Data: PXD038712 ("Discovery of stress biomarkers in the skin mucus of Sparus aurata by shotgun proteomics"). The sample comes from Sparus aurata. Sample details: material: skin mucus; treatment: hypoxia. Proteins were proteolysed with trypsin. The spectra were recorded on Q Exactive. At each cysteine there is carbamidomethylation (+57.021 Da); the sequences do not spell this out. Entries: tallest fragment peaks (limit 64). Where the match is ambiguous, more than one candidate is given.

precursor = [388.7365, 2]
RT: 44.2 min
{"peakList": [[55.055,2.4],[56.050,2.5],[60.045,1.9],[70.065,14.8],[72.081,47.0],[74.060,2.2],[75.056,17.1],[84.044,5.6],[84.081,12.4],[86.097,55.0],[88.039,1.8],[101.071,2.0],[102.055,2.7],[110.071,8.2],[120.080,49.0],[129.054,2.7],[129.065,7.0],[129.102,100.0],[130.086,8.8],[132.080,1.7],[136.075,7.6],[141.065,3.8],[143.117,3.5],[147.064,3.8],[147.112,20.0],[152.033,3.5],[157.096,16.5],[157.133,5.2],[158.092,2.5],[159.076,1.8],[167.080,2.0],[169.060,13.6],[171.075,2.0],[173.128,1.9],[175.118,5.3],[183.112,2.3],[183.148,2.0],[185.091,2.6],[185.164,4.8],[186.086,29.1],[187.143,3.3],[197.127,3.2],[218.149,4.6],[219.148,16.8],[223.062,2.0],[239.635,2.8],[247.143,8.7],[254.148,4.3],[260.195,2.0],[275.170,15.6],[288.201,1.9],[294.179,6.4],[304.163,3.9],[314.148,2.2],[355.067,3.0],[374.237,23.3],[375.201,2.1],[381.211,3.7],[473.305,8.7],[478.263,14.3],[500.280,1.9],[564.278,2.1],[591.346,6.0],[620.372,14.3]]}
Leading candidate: GVFVVGAK
Confidence in the match: firm, 99%
Lower-ranked matches: none found
Calculated monoisotopic mass: 775.4592 Da; Precursor mass error: -1.0 ppm; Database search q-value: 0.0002; Neutral mass: 775.458 Da
Peak annotations: {"y1": 147.11, "y2": 218.15, "y3": 275.17, "y4": 374.24, "y5": 473.31, "y6": 620.37, "b2": 157.10, "b3": 304.16, "y1-NH3": 130.09, "a2": 129.10, "int. GA-CO": 101.07, "int. GA": 129.07, "int. VF-CO": 219.15, "int. VF": 247.14, "immonium V": 72.08, "immonium K-NH3": 84.08, "immonium F": 120.08}